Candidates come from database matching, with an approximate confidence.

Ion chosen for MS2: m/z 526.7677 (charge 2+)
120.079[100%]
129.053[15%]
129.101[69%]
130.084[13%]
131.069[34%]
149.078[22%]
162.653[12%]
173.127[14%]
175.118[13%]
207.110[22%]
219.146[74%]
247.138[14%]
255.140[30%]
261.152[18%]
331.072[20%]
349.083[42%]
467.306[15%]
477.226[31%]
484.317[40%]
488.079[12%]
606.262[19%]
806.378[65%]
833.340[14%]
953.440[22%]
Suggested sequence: VFSLESENK, 0.99
Modified residues: none
Chemical formula: C46H73N11O17
Calculated mass: 1051.5186 Da
Precursor mass error: +2.1 ppm
Explained intensity: 58%
Cleavages seen: 5 of 8
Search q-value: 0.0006
Fragment matches: [(120.079, "imm(F)"), (129.101, "y(1)-H2O"), (130.084, "y(1)-NH3"), (219.146, "a(2)"), (247.138, "b(2)"), (261.152, "y(2)"), (477.226, "y(4)"), (606.262, "y(5)"), (806.378, "y(7)"), (953.440, "y(8)")]

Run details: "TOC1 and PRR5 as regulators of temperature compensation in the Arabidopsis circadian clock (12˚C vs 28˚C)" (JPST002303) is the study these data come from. The biological material was derived from Arabidopsis thaliana. For digestion, trypsin was used. Acquired on Orbitrap Exploris 480 with HCD.